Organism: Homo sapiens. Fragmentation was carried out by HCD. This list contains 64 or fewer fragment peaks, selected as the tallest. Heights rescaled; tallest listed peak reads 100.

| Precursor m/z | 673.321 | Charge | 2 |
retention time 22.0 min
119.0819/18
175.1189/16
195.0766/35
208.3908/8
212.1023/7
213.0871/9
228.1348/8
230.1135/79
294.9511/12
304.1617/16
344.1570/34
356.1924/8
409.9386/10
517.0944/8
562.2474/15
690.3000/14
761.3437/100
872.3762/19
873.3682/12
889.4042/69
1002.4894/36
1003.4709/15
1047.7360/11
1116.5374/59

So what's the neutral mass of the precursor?
1344.627 Da, obtained as 2 × (m/z − 1.00728).

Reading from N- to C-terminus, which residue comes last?
Residue: arginine (R).

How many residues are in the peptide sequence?
It has 11 residues.

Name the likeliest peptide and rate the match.
TQNLQAQEEER - almost certain

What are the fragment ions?
y1 (175.1189), b2-H2O (212.1023), b2-NH3 (213.0871), internal NL (228.1348), b2 (230.1135), y2 (304.1617), b3 (344.1570), internal QNL (356.1924), y4 (562.2474), y5 (690.3000), y6 (761.3437), y7-NH3 (872.3762), y7 (889.4042), y8 (1002.4894), y9 (1116.5374)

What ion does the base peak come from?
That's y6 at m/z 761.3437, in other words the last 6 residues (AQEEER), charge 1+.

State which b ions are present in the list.
b2 and b3.